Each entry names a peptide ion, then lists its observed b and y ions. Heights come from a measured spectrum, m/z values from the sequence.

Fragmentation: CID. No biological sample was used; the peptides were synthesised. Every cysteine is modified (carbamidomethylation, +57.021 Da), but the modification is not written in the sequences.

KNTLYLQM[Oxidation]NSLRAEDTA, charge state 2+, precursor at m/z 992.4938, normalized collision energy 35
620.3402	50	b5
662.3104	125	y6
733.4243	75	b6
739.8928	100	b12^2+
775.3945	125	y7
839.9327	275	b14^2+
861.4828	75	b7
862.4265	100	y8
897.4462	999	b15^2+
928.4464	25	y16^2+
947.9700	250	b16^2+
976.4694	100	y9
1122.5612	25	b9
1123.5048	125	y10
1251.5634	125	y11
1322.6772	50	b11
1364.6475	200	y12
1478.7784	25	b12
1527.7108	150	y13
1640.7948	50	y14
1741.8425	50	y15

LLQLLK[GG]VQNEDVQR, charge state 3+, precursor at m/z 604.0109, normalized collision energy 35
227.1754	160	b2
303.1775	50	y2
355.2340	200	b3
380.6828	40	y6^2+
402.2459	80	y3
444.7121	110	y7^2+
461.8078	20	b7^2+
468.3181	160	b4
494.2463	509	y8^2+
517.2729	250	y4
525.8372	100	b8^2+
581.4021	290	b5
582.8586	90	b9^2+
615.3153	539	y9^2+
646.3155	100	y5
647.3799	60	b10^2+
671.8573	500	y10^2+
704.8934	30	b11^2+
728.3994	929	y11^2+
754.4276	10	b12^2+
760.3584	260	y6
792.4286	999	y12^2+
818.4568	10	b13^2+
823.5400	210	b6
848.9706	90	y13^2+
888.4170	70	y7
922.6084	80	b7
987.4854	30	y8
1050.6670	20	b8

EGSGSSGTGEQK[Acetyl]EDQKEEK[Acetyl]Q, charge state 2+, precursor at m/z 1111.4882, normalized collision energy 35
317.1819	80	y2
446.2245	130	y3
575.2672	230	y4
638.7680	70	b13^2+
687.3308	40	y10^2+
703.3621	290	y5
720.2795	50	b9
824.3583	30	b16^2+
831.4207	340	y6
849.3221	130	b10
859.3974	559	y14^2+
902.9134	90	y15^2+
946.4476	599	y7
974.9402	290	y17^2+
977.3807	50	b11
1038.4536	999	b19^2+
1046.9669	300	y19^2+
1075.4902	849	y8
1147.4862	110	b12
1245.5957	749	y9
1276.5288	270	b13
1373.6543	410	y10
1391.5557	120	b14
1502.6969	100	y11
1519.6143	100	b15
1559.7184	430	y12
1647.7092	230	b16
1660.7660	90	y13
1717.7875	70	y14
1776.7518	480	b17
1804.8196	30	y15
1905.7944	529	b18
1948.8730	40	y17

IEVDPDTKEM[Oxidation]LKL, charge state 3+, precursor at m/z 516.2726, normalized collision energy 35
243.1339	130	b2
342.2024	20	b3
439.7544	130	y7^2+
457.2293	80	b4
545.7943	270	y9^2+
587.7684	10	b10^2+
603.3077	60	y10^2+
644.3105	10	b11^2+
652.8420	999	y11^2+
669.3090	40	b6
708.3580	60	b12^2+
717.3632	210	y12^2+

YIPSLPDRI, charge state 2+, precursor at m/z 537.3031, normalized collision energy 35
250.6450	10	y4^2+
277.1547	120	b2
399.2294	999	y7^2+
471.7558	40	b8^2+
500.2827	80	y4
574.3235	30	b5
797.4516	310	y7